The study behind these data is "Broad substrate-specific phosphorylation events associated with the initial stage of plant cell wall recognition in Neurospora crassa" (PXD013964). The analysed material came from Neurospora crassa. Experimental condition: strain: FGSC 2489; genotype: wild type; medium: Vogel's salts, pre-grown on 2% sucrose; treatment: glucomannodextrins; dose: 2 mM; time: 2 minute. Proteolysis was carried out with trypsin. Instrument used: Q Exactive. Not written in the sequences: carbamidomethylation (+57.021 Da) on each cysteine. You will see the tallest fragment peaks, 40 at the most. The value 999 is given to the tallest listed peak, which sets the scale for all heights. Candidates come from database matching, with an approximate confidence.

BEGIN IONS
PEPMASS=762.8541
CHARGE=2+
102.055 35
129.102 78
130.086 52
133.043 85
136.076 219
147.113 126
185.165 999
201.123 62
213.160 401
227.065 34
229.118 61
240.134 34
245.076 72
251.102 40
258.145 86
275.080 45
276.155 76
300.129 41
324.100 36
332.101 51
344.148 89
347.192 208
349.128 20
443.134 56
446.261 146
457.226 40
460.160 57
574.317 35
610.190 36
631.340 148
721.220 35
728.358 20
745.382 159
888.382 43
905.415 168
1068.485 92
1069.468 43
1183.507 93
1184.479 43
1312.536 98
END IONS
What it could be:
1) IVEDYCNGQVAEK - high, 99%
Modified residues: only the fixed ones | Share of listed intensity explained: 91% | From protein: Adenylosuccinate lyase (ad-4, Q7SBI4) | Residues: 452-464 | Species: Neurospora crassa | Neutral mass: 1523.694 Da | Stretches of unproven order: I1-V2
Peak identities: imm(E) at 102.06, y1-H2O+ at 129.10, y1-NH3+ at 130.09, imm(C(cam)) at 133.04, imm(Y) at 136.08, y1+ at 147.11, a2+ at 185.17, int. VE-CO at 201.12, b2+ at 213.16, int. ED-H2O at 227.07, int. VE at 229.12, int. ED at 245.08, y2-H2O+ at 258.15, int. CN at 275.08, y2+ at 276.16, int. NGQ at 300.13, int. YC at 324.10, int. CNG at 332.10, y3+ at 347.19, y4+ at 446.26, b4+ at 457.23, int. CNGQ at 460.16, y5+ at 574.32, y6+ at 631.34, y7-NH3+ at 728.36, y7+ at 745.38, y8-NH3+ at 888.38, y8+ at 905.42, y9+ at 1068.49, y10+ at 1183.51, y11+ at 1312.54